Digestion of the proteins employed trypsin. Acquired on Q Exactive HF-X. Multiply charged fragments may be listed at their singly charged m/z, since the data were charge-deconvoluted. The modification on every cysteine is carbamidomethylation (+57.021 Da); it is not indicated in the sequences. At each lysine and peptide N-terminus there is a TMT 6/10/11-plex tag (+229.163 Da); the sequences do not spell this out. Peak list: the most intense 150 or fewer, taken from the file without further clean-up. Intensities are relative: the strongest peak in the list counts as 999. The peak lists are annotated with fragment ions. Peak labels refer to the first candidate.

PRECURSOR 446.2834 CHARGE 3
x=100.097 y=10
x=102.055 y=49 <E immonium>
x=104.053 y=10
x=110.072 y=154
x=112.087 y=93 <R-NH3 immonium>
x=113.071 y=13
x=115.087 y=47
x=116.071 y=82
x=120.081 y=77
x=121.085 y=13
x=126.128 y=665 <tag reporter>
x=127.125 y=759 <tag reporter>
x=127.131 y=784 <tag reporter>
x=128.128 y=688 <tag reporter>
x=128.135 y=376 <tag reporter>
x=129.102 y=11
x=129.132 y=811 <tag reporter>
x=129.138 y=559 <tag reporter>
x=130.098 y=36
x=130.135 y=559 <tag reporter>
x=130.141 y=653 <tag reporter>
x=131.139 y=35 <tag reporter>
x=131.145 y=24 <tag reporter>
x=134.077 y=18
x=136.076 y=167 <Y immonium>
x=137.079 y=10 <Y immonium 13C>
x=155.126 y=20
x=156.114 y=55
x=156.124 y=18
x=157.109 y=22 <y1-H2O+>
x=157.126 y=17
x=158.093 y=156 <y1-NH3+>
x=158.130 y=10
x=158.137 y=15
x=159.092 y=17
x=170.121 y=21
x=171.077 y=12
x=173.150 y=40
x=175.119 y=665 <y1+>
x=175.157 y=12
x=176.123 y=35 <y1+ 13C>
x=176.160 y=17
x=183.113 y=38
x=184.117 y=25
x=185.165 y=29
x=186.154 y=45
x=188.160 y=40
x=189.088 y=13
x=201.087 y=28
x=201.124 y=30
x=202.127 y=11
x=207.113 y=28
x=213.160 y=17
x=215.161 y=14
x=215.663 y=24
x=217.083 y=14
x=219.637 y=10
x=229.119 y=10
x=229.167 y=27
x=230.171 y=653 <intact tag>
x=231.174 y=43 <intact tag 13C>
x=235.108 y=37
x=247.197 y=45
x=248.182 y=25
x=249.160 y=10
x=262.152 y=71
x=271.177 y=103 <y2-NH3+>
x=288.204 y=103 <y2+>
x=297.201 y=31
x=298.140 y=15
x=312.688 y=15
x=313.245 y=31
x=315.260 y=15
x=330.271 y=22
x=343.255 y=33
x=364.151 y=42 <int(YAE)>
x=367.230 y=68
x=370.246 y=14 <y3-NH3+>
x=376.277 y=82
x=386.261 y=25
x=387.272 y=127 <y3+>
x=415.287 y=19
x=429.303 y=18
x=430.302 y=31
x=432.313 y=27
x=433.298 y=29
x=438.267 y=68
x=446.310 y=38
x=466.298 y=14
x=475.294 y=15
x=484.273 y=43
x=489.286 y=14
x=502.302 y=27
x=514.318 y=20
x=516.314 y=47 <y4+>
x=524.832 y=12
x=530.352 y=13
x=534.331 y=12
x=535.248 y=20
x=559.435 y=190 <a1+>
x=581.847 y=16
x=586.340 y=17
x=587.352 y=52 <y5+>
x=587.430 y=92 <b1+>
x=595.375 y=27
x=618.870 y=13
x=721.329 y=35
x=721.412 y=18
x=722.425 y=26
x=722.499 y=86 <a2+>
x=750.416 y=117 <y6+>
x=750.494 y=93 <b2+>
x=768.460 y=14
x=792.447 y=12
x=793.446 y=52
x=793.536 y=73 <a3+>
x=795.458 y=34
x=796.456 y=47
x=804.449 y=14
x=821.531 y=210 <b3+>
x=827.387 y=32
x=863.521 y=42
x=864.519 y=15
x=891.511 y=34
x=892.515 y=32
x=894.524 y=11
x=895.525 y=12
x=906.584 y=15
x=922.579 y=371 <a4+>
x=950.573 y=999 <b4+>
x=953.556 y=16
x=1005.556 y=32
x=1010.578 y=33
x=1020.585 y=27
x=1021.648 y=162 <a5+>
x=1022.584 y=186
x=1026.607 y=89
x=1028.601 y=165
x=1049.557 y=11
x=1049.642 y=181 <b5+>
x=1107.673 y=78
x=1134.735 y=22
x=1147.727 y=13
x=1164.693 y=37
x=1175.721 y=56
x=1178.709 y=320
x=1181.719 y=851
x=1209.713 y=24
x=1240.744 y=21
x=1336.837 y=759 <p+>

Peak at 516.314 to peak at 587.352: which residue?
Difference 71.038, in line with alanine (A) (residue mass 71.037).

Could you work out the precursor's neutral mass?
1335.828 Da, i.e. (m/z − 1.00728) × 3.

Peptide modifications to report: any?
None.

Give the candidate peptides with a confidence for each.
KYAEVLR
ID confidence: confident
Competing matches: none found

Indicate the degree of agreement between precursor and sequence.
Error +0.3 ppm vs. calculated m/z 446.2833.